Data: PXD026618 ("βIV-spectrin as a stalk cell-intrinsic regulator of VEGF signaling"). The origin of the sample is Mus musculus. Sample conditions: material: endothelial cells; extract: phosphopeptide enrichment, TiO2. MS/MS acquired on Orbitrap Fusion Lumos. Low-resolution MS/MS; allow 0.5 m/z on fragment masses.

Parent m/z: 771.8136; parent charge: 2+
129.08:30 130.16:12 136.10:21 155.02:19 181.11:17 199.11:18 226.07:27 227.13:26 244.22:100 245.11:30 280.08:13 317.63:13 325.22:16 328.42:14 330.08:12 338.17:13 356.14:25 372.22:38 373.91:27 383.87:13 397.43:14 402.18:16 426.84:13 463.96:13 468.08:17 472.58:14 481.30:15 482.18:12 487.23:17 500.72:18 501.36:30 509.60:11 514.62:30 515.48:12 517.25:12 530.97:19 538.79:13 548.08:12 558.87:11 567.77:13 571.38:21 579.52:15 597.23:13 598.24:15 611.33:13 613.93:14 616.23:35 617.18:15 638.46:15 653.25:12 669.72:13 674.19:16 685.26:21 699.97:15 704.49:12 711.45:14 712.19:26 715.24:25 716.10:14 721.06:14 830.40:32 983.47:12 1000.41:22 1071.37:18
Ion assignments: y2 +PK 244.22, y3 +K 372.22, y4 +E 501.36, y5 +D 616.23, y6 +V 715.24, y7 +D 830.40, b3 +EDE 373.91, y1-H2O 129.08, y2-H2O 226.07, y5-H2O 598.24, y9-H3PO4 1000.41, y10-H3PO4 1071.37, b3-H2O 356.14, y5 13C 617.18, y6 13C 716.10
Proposed sequence: EDEAS(ph)TDVDEKPK
P(correct): 0.60
Close rivals: EDEAST(ph)DVDEKPK (0.35)
Protein: Monocarboxylate transporter 1 (Slc16a1, P53986)
Protein positions: 457-469
Protein's organism: Mus musculus
Observed mass: 1541.613 Da